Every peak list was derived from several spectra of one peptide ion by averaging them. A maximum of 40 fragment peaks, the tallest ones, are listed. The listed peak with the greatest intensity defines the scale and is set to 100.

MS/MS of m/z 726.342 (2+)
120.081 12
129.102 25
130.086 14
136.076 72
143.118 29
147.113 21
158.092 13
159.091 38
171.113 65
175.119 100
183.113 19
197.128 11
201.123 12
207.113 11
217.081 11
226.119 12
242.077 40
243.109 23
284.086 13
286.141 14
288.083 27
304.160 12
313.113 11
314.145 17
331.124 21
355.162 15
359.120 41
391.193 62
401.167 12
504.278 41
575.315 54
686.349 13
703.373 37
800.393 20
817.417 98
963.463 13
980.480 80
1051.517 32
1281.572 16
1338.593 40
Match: IGS(fo)DAYNQALSER (prob. 99%)
Monoisotopic mass: 1450.6688 Da | Matched intensity: 79% | Bonds covered: 12 of 12 | Residues whose order the peaks leave open: none
Ions assigned: immonium Y at 136.076, a2 at 143.118, y1-NH3 at 158.092, b2 at 171.113, y1 at 175.119, internal-LS-H2O at 183.113, internal-LS at 201.123, internal-SE at 217.081, internal-NQ at 243.109, b3 at 286.141, internal-GS(fo)D at 288.083, y2 at 304.160, internal-NQA at 314.145, internal-GS(fo)DA at 359.120, y3 at 391.193, b4 at 401.167, y4 at 504.278, y5 at 575.315, y6-NH3 at 686.349, y6 at 703.373, y7-NH3 at 800.393, y7 at 817.417, y8 at 980.480, y9 at 1051.517, y11 at 1281.572, y12 at 1338.593

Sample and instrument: Sample from Escherichia coli. Note that fragmentation was by HCD.